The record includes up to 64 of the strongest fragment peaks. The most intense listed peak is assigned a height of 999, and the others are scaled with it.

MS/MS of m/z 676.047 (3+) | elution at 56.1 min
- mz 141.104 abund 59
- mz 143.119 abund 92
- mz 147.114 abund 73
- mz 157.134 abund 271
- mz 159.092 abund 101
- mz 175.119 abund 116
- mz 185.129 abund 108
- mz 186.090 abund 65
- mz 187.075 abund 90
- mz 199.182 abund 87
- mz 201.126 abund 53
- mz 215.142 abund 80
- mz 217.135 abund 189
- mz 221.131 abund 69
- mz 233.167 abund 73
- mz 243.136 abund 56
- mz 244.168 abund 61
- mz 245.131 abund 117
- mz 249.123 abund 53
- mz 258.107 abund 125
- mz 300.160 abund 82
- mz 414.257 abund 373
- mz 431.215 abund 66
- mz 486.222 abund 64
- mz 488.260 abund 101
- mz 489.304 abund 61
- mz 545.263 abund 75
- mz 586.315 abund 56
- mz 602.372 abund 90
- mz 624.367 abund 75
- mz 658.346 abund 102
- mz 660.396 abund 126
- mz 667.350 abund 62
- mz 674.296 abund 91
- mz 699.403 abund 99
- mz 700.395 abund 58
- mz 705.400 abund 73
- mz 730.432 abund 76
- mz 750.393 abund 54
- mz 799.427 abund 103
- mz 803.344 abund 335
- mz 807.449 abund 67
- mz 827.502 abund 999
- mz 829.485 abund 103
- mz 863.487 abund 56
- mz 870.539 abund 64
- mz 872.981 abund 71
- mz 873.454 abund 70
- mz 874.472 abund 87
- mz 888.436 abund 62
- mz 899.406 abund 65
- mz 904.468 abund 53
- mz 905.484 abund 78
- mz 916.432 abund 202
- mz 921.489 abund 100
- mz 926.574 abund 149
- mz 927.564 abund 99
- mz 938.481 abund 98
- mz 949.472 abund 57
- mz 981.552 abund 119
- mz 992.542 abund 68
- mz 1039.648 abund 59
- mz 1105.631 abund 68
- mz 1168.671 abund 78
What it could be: {"ALPFWNEEIVPQIK[Dimethyl]EGK": "medium, 75%", "ALPFWNEEIVPQIKEGK[Dimethyl]": "very low, 10%"}
Observed mass: 2025.119 Da
Ions assigned, assuming the first: 147.114 [y1]; 157.134 [a2]; 159.092 [immonium W]; 185.129 [b2]; 414.257 [y7 2+]; 486.222 [int NEEI]; 489.304 [y4]; 674.296 [int PFWNE]; 730.432 [y6]; 799.427 [y13 2+]; 803.344 [int PFWNEE]; 827.502 [y7]; 872.981 [y14 2+]; 921.489 [y15 2+]; 926.574 [y8]; 1039.648 [y9]; 1168.671 [y10]

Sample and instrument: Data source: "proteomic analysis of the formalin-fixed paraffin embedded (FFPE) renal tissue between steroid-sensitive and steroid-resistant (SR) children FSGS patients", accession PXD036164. Sample source (organism): Homo sapiens. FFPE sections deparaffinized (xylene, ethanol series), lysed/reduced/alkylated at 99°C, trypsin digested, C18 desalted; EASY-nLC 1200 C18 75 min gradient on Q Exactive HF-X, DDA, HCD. Experimental condition: material: kidney biopsy, formalin-fixed paraffin-embedded; clinical group: focal segmental glomerulosclerosis (children). Protease for the digest: trypsin. These are HCD spectra.